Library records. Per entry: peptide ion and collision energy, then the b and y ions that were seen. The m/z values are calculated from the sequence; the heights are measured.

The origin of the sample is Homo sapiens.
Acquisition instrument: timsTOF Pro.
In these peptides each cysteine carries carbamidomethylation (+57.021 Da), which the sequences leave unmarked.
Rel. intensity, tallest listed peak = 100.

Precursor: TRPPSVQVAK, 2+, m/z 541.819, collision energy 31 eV
766.421 [100.0] [b7] 638.362 [68.6] [b6] 825.483 [49.1] [y8] 865.489 [41.2] [b8]
539.294 [40.3] [b5] 728.430 [38.9] [y7] 936.526 [24.8] [b9]

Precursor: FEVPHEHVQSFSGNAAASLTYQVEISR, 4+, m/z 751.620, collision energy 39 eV
731.405 [100.0] [y6] 876.400 [94.9] [b7] 869.403 [92.8] [b16^2] 798.365 [89.1] [b14^2]
995.516 [84.1] [y8] 488.238 [78.3] [b8^2] 552.267 [77.5] [b9^2] 277.118 [74.7] [b2]
833.884 [74.7] [b15^2] 1337.706 [70.3] [y12] 504.278 [64.5] [y4] 741.344 [63.8] [b13^2]
603.346 [63.0] [y5] 894.468 [58.7] [y7] 1108.600 [58.7] [y9] 1103.527 [51.5] [b9]
1266.669 [48.6] [y11] 1190.559 [32.6] [b10] 904.921 [29.0] [b17^2] 610.298 [20.3] [b5]
975.468 [6.5] [b8]

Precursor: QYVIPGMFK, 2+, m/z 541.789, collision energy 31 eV
579.296 [100.0] [y5] 692.380 [46.8] [y6] 425.222 [40.9] [y3] 791.448 [35.9] [y7]
294.181 [32.9] [y2] 658.356 [32.1] [b6] 391.198 [29.1] [b3] 482.243 [27.0] [y4]
936.465 [19.8] [b8] 954.512 [19.0] [y8]

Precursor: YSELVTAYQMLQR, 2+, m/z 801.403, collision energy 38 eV
416.262 [100.0] [y3] 1109.577 [52.5] [y9] 493.229 [51.1] [b4] 303.178 [48.4] [y2]
909.461 [39.5] [y7] 380.145 [38.6] [b3] 547.302 [34.5] [y4] 1010.509 [30.5] [y8]
838.424 [30.1] [y6] 592.298 [21.5] [b5] 1055.504 [14.4] [b9]

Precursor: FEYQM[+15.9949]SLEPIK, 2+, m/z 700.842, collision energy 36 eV
915.392 [100.0] [b7] 599.376 [94.4] [y5] 961.502 [94.4] [y8] 686.408 [91.0] [y6]
833.444 [89.9] [y7] 486.292 [87.6] [y4] 1124.566 [77.5] [y9] 1253.608 [10.1] [y10]

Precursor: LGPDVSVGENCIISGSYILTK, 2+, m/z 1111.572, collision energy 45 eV
569.293 [100.0] [b6] 981.562 [83.7] [y9] 268.166 [76.9] [b3] 361.245 [70.1] [y3]
1241.583 [56.4] [b12] 383.193 [48.7] [b4] 668.361 [47.0] [b7]

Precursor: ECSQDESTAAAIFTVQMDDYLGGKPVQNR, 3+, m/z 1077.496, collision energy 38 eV
1241.623 [100.0] [y23^2] 937.320 [98.1] [b8] 1008.357 [98.1] [b9] 1041.028 [84.8] [y18^2]
377.113 [76.2] [b3] 613.342 [75.2] [y5] 810.894 [72.4] [y14^2] 910.952 [70.5] [y16^2]
855.480 [69.5] [y8] 620.198 [63.8] [b5] 741.437 [60.9] [y6] 984.486 [59.0] [y17^2]
836.273 [52.4] [b7] 1363.658 [52.4] [y25^2] 290.081 [46.7] [b2]

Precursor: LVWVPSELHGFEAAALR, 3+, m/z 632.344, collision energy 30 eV
699.362 [100.0] [y13^2] 486.257 [97.7] [y9^2] 630.357 [87.1] [y6] 841.936 [66.7] [y15^2]
650.836 [62.1] [y12^2] 748.896 [62.1] [y14^2] 1397.717 [57.6] [y13] 777.425 [53.0] [y7]
971.506 [50.0] [y9] 834.447 [43.9] [y8] 1213.632 [38.6] [y11]

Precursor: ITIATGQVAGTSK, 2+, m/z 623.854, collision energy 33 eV
215.139 [100.0] [b2] 848.447 [95.0] [y9] 234.145 [93.2] [y2] 919.484 [81.3] [y10]
463.251 [79.5] [y5] 399.260 [78.9] [b4] 328.223 [71.4] [b3] 1133.616 [59.6] [y12]
1032.568 [49.7] [y11] 392.214 [46.6] [y4] 562.320 [44.7] [y6] 690.378 [44.1] [y7]
747.400 [42.8] [y8] 685.388 [34.8] [b7]